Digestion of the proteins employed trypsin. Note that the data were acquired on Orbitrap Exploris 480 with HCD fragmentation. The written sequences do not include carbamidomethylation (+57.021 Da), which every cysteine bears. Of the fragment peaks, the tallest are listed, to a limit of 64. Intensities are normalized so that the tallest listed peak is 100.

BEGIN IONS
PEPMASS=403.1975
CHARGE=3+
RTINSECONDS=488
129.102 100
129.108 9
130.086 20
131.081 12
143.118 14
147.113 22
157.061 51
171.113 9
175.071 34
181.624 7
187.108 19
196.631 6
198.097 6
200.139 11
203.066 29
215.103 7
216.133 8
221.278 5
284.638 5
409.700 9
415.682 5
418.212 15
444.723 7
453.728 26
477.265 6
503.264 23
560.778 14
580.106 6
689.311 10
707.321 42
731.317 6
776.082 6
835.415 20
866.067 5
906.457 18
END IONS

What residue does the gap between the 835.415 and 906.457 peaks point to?
Gap: 71.042 | Match: alanine (A) | Residue mass: 71.037

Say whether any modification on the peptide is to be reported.
No, nothing to report.

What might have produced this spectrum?
- SDVAKDDDSKK - 0.99

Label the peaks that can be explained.
- y_1-H2O, 129.102
- y_1-NH3, 130.086
- VA-CO internal, 143.118
- y_1, 147.113
- VA internal, 171.113
- a_2, 175.071
- y_3 2+, 181.624
- DV-CO internal, 187.108
- AK internal, 200.139
- b_2, 203.066
- DV internal, 215.103
- SK internal, 216.133
- y_7-NH3 2+, 409.700
- y_7 2+, 418.212
- y_8-H2O 2+, 444.723
- y_8 2+, 453.728
- y_4, 477.265
- y_9 2+, 503.264
- y_10 2+, 560.778
- y_6-H2O, 689.311
- y_6, 707.321
- b_7, 731.317
- y_7, 835.415
- y_8, 906.457